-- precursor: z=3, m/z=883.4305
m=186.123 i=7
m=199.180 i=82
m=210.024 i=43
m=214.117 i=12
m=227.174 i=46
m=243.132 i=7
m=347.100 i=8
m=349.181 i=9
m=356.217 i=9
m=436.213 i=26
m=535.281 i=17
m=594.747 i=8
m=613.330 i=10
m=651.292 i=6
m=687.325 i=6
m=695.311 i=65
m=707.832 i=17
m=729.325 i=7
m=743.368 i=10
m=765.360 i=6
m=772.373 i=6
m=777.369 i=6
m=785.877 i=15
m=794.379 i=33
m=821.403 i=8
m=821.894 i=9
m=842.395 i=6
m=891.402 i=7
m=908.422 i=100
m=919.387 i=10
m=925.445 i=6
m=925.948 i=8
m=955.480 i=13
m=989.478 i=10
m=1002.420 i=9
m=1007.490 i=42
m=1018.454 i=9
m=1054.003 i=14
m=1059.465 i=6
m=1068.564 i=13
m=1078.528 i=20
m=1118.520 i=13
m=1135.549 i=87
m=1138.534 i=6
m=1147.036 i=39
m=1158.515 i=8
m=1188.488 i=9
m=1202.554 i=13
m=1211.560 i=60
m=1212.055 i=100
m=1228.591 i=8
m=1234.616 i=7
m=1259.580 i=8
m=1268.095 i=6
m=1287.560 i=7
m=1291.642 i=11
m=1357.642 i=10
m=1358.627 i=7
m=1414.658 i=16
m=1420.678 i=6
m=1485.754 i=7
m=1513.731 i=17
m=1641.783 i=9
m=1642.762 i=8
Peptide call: LLEGEEQRLC(cam)EGVGAVNVC(cam)VSSSR
Probability correct: 99%
Elemental formula: C107H182N34O40S2
Theoretical neutral mass: 2647.2694 Da
Precursor mass error: +0.1 ppm
Intensity explained: 83%
Observed mass: 2647.270 Da
Annotation: {"908.422": "y8", "1212.055": "y22²⁺ isotope", "1135.549": "y11", "199.180": "a2", "695.311": "y6", "1211.560": "y22²⁺", "227.174": "b2", "1007.490": "y9", "1147.036": "y21²⁺", "794.379": "y7", "436.213": "y4", "1078.528": "y10", "535.281": "y5", "1513.731": "b13", "707.832": "b12²⁺", "1414.658": "b12", "785.877": "b14²⁺", "1054.003": "y19²⁺", "1202.554": "y22-H2O²⁺", "1118.520": "y20²⁺", "955.480": "b8", "1068.564": "b9", "214.117": "internal VN", "1291.642": "y13", "1357.642": "b11", "989.478": "y18²⁺", "349.181": "y3", "356.217": "b3", "1641.783": "b15", "347.100": "internal C(cam)EG", "821.403": "b15²⁺", "925.948": "y17²⁺ isotope", "1228.591": "b10", "1259.580": "y23-NH3²⁺", "243.132": "internal LE", "186.123": "internal VN-CO", "891.402": "y8-NH3", "1234.616": "y12", "1268.095": "y23²⁺", "1420.678": "y14", "925.445": "y17²⁺"}

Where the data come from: The study's record names Homo sapiens and Mus musculus. The digesting enzyme was trypsin. Instrument for these spectra: Q Exactive.